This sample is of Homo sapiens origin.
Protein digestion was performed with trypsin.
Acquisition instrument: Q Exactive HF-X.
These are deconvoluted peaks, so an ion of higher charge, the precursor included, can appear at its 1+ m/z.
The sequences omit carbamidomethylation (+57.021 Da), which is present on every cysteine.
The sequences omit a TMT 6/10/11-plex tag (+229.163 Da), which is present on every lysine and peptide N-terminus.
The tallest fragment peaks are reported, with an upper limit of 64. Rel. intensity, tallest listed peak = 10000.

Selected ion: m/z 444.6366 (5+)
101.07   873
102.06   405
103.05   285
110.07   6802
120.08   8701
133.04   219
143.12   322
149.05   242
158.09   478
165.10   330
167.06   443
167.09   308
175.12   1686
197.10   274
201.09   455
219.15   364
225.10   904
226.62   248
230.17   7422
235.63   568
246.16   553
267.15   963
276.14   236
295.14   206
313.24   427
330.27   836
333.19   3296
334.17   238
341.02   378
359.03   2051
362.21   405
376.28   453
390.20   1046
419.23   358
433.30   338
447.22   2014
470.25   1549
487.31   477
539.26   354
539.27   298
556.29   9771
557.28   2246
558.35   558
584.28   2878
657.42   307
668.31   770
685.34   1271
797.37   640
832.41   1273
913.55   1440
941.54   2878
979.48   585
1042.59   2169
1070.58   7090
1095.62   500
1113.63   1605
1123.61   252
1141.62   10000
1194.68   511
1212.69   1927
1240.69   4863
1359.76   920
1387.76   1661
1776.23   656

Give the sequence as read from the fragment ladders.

The neutral mass is 2218.147 Da for the 5+ precursor at m/z 444.6366.

y series, C-terminal residue first, counted from water plus a proton (19.018):
y1 175.12: +156.10 = R
y2 246.16: +71.04 = A
y3 333.19: +87.03 = S
y4 470.25: +137.06 = H
y5 557.28: +87.03 = S
y6 685.34: +128.06 = Q
y7 832.41: +147.07 = F
y8 979.48: +147.07 = F
Step from the final y ion to the whole peptide (MH+): 1239.67 = residues not identified by this step

b fragments, read from the N-terminus, starting with one proton (1.007):
b1 390.20: +389.19 = C(+57.02) with the terminal +229.16
b2 447.22: +57.02 = G
b3 584.28: +137.06 = H
b4 941.54: +357.26 = K(+229.16)
b5 1070.58: +129.04 = E
b6 1141.62: +71.04 = A
b7 1240.69: +99.07 = V
b8 1387.76: +147.07 = F

The spectrum is assigned to CGHKEAVFFQSHSAR, calculated mass 2218.147 Da.

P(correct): 99%
Peak assignments: {"imm. Q": 101.07, "imm. E": 102.06, "imm. H": 110.07, "imm. F": 120.08, "imm. C(cam)": 133.04, "y1-NH3": 158.09, "y1": 175.12, "SH-CO internal": 197.10, "EA internal": 201.09, "SH internal": 225.10, "y4-H2O++": 226.62, "cleaved tag": 230.17, "y4++": 235.63, "y2": 246.16, "FQ internal": 276.14, "y3": 333.19, "y6-H2O++": 334.17, "a1": 362.21, "b1": 390.20, "a2": 419.23, "b2": 447.22, "y4": 470.25, "KE internal": 487.31, "y5-H2O": 539.27, "a3": 556.29, "y5": 557.28, "KEA internal": 558.35, "b3": 584.28, "KEAV internal": 657.42, "y6-NH3": 668.31, "y6": 685.34, "y7": 832.41, "a4": 913.55, "b4": 941.54, "y8": 979.48, "a5": 1042.59, "b5": 1070.58, "a6": 1113.63, "b6-H2O": 1123.61, "b6": 1141.62, "a7": 1212.69, "b7": 1240.69, "a8": 1359.76, "b8": 1387.76}